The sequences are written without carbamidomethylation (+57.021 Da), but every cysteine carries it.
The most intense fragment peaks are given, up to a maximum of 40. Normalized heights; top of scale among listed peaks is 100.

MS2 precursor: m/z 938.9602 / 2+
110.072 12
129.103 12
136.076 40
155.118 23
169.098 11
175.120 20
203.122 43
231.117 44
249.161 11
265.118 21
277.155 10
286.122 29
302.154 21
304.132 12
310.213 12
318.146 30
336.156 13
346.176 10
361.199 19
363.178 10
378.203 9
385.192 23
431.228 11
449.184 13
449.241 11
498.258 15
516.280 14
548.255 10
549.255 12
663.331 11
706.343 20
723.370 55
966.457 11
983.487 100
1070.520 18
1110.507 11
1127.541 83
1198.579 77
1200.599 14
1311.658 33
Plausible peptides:
1. VMATYLAGSPYPGAHWR	0.99
Mods: none | Elemental formula: C87H125N23O22S | Monoisotopic mass: 1875.9090 Da | Bonds covered: 11 of 16 | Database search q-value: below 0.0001 | Residues whose order the peaks leave open: V1-M2, T4-Y5, P10-Y11, P12-A14
Peak annotations: 110.072 imm(H), 136.076 imm(Y), 175.120 y1, 203.122 a2, 231.117 b2, 249.161 int. YL-CO, 265.118 int. TY, 277.155 int. YL, 286.122 int. MAT-H2O, 302.154 b3, 304.132 int. MAT, 318.146 int. YPG, 336.156 int. ATY, 361.199 y2, 363.178 int. PGAH, 378.203 int. TYL, 385.192 b4-H2O, 449.241 int. ATYL, 498.258 y3, 548.255 b5-H2O, 549.255 int. PGAHW, 706.343 y6-NH3, 723.370 y6, 966.457 y8-NH3, 983.487 y8, 1070.520 y9, 1110.507 y10-NH3, 1127.541 y10, 1198.579 y11, 1311.658 y12

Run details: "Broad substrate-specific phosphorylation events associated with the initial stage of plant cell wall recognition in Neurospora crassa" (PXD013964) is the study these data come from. Derived from Neurospora crassa. Conditions of this sample: strain: FGSC 2489; genotype: wild type; medium: Vogel's salts, pre-grown on 2% sucrose; treatment: cellobiose; dose: 0.5%; time: 2 minute. The peptides come from proteins digested with trypsin. MS instrument: Q Exactive.